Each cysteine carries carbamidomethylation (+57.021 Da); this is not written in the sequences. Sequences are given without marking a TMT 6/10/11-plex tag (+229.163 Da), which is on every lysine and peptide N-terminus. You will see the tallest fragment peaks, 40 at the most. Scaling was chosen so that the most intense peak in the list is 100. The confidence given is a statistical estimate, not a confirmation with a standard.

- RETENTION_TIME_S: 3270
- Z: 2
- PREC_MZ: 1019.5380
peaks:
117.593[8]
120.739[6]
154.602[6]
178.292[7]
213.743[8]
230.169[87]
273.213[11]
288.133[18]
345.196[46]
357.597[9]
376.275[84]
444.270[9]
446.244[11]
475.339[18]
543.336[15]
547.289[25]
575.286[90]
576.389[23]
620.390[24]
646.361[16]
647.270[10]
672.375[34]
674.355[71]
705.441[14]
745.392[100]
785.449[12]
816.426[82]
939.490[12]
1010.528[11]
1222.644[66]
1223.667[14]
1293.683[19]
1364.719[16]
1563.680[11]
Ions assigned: 376.275 y(1) +K; 475.339 y(2) +V; 576.389 y(3) +T; 1222.644 y(8); 1293.683 y(9) +A; 1364.719 y(10) +A; 345.196 b(1) +D; 446.244 b(2) +T; 575.286 b(3) +E; 674.355 b(4) +V; 745.392 b(5) +A; 816.426 b(6) +A; 547.289 a(3); 646.361 a(4); 1010.528 precursor-H2O(2+); 288.133 int(PW[Trp->Kynurenin]); 647.270 int(PW[Trp->Kynurenin]TEE); 230.169 whole tag
Possible sequences: {"DTEVAAPW[Trp->Kynurenin]TEETVK": 0.85, "something unlisted": 0.15}
PTMs: oxidation to kynurenine on W8; Theoretical neutral mass: 2037.0672 Da; Precursor error: -2.8 ppm; Explained intensity: 80%; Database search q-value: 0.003; Order taken from the database: P7-E11

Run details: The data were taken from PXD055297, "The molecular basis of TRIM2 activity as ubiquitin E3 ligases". The study covers Homo sapiens and Mus musculus. Experimental condition: method: TMT isobaric labelling, high pH reversed-phase fractionation, nanoLC-MS/MS DDA; fraction: fraction 7. Enzymatic digestion was performed using trypsin. Fragmentation used: HCD.